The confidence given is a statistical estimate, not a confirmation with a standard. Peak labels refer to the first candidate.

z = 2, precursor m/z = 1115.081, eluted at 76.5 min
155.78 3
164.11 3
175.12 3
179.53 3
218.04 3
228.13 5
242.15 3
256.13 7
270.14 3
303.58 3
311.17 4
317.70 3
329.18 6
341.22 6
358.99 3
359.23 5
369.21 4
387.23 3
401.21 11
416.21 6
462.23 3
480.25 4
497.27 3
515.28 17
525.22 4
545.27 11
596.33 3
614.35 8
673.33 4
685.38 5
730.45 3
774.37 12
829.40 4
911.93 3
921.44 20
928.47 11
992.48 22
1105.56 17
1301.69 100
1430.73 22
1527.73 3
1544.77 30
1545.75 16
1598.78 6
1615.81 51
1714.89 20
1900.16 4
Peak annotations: y1 = 175.12 | y3 = 401.21 | y5 = 545.27 | y6 = 673.33 | y7 = 774.37 | y8 = 921.44 | y9 = 992.48 | y10 = 1105.56 | y12 = 1301.69 | y13 = 1430.73 | y14 = 1544.77 | y15 = 1615.81 | y16 = 1714.89 | b4 = 387.23 | b5 = 515.28 | b6 = 614.35 | b7 = 685.38 | b9 = 928.47 | y14-NH3 = 1527.73 | y15-NH3 = 1598.78 | b3-H2O = 256.13 | b4-H2O = 369.21 | b5-H2O = 497.27 | b6-H2O = 596.33 | a4 = 359.23 | internal-QV = 228.13 | internal-LQ = 242.15 | internal-SLQ = 329.18 | internal-LQV = 341.22 | internal-SSLQ = 416.21
Rank 1: VSSLQVANEPVLAFTQGSPER (99%)
Modifications: none
Elemental formula: C97H157N27O33
Calculated mass: 2228.1437 Da
Bonds covered: 14 of 20
Taxon: Bos taurus
Observed mass: 2228.147 Da
Order taken from the database: V1-L4, P10-V11, G17-S18, P19-E20

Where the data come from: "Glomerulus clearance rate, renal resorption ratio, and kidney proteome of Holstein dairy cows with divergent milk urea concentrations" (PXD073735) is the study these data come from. The sample was sourced from Bos taurus. Conditions of this sample: strain: German Holstein; material: kidney cortex and medulla; medium: total mixed ration, 15% crude protein. Digestion: trypsin. Measurements were performed with Q Exactive HF as the instrument.